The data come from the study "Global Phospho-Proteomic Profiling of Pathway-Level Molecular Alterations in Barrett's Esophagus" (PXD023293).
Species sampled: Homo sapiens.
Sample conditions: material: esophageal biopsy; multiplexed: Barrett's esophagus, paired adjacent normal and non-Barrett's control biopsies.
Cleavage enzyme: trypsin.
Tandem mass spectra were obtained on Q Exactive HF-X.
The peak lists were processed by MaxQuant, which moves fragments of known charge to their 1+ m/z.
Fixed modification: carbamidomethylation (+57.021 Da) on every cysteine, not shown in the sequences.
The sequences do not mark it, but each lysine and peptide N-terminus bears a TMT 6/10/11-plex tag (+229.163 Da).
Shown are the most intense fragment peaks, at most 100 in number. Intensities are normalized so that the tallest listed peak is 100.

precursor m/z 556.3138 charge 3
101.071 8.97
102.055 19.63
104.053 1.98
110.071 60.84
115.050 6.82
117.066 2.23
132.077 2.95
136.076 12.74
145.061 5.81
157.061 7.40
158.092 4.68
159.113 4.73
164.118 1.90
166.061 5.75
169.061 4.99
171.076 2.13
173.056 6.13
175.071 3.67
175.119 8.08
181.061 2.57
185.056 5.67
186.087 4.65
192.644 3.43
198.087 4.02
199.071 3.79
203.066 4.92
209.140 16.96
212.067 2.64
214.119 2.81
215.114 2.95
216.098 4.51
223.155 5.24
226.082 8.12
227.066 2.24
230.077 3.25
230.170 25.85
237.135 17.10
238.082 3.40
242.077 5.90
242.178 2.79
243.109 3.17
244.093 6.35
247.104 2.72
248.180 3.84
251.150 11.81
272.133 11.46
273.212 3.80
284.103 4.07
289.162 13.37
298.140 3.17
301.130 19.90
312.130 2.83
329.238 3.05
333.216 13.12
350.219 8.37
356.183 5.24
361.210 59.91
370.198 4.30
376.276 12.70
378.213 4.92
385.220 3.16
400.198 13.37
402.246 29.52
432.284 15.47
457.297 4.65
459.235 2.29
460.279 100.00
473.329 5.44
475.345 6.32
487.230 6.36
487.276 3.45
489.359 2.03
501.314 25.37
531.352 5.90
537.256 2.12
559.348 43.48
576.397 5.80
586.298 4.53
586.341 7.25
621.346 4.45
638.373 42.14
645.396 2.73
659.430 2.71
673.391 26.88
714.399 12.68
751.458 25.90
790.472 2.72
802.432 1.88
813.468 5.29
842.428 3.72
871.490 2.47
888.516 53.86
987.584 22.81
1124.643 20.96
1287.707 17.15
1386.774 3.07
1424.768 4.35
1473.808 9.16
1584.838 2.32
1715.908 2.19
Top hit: VQEQVMM(+15.99)TVK
Chance of being right: 0.50
Also possible: VQEQVM(+15.99)MTVK (0.40)
Positional isomers that this scan does not fully resolve.
Labelled peaks under the best match: y(1)+ (376.276) | y(2)+ (475.345) | y(3)+ (576.397) | b(1)+ (329.238) | b(2)+ (457.297) | b(3)+ (586.341) | b(4)+ (714.399) | b(5)+ (813.468) | y(4)-CH4SO+ (659.430) | y(5)-CH4SO+ (790.472) | Q immonium (101.071) | E immonium (102.055) | M immonium (104.053) | intact tag (230.170)